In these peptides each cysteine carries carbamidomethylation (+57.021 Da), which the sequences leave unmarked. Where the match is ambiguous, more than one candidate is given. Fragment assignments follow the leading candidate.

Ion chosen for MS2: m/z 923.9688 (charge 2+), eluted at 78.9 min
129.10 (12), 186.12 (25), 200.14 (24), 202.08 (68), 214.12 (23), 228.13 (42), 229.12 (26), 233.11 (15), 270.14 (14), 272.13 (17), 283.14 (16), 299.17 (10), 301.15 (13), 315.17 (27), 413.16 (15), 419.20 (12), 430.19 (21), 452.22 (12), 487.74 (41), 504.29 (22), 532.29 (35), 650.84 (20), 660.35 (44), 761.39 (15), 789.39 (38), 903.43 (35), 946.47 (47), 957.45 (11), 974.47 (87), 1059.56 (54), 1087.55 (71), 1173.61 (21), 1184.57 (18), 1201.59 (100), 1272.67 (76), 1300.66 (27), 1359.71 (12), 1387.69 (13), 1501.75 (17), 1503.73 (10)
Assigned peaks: 233.11: y2 +DV, 272.13: b2 +RD, 419.20: b3 +F, 532.29: b4 +I, 660.35: b5 +Q, 789.39: b6 +E, 903.43: b7 +N, 974.47: b8 +A, 487.74: b8 2+, 1087.55: b9 +L, 1201.59: b10 +N, 1300.66: b11 +V, 650.84: b11 2+, 1387.69: b12 +S, 1501.75: b13 +N, 1184.57: b10-NH3, 504.29: a4, 761.39: a6, 946.47: a8, 1059.56: a9, 1272.67: a11, 1359.71: a12, 186.12: internal NV-CO, 200.14: internal LN-CO, 202.08: internal SN, 214.12: internal NV, 228.13: internal LN, 229.12: internal LD, 283.14: internal NVS-H2O, 299.17: internal NAL, 301.15: internal NVS, 315.17: internal SNL, 430.19: internal SNLD
Top hit: RDFIQENALNVSNLDV - almost certain, 99%
Modifications: none; Bonds covered: 13 of 15; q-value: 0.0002; Protein: DNA gyrase subunit B (gyrB, N0AYI5); Position in protein: 800-815

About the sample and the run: Species of origin: Hyphomicrobium sp. MC8b. Differential label-free shotgun proteomics of the unsequenced dichloromethane-degrading bacterium Hyphomicrobium sp. MC8b grown with dichloromethane or methanol as sole carbon source (five biological replicates each in the study), searched against a pan-proteome database of 13 Hyphomicrobium genomes. The aim was to identify proteins needed for dichloromethane degradation, notably the DcmA dehalogenase. The protease here was trypsin. The peptides were measured on Q Exactive HF.